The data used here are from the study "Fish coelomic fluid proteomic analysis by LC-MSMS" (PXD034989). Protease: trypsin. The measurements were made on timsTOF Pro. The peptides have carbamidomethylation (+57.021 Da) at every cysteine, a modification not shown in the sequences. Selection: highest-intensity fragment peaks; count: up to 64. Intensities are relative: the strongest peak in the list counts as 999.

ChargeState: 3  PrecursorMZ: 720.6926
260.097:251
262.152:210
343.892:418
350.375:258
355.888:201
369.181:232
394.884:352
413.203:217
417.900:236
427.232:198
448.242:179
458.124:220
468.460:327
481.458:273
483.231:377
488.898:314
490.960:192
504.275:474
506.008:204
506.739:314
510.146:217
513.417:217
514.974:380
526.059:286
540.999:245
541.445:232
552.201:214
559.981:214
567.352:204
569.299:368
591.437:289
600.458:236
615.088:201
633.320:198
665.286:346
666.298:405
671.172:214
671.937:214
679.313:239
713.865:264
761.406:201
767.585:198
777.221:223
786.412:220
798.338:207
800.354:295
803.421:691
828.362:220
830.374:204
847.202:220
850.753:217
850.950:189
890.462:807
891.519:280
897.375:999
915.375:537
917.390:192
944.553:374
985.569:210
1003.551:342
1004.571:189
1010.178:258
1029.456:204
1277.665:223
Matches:
1. DHSPDLYSLELSGLEELSR	90%
Mods: none
Theoretical neutral mass: 2159.0382 Da
Bonds covered: 10 of 18
Order taken from the database: D1-D5, L9-E10, G13-L14, E16-L17, S18-R19
Fragment assignments: 262.152 is y(2) | 413.203 is int SPDL | 504.275 is y(4) | 552.201 is b(5) | 633.320 is y(5) | 665.286 is b(6) | 679.313 is b(12)++ | 786.412 is y(7)-NH3 | 800.354 is a(7) | 803.421 is y(7) | 828.362 is b(7) | 890.462 is y(8) | 897.375 is b(8)-H2O | 915.375 is b(8) | 1003.551 is y(9)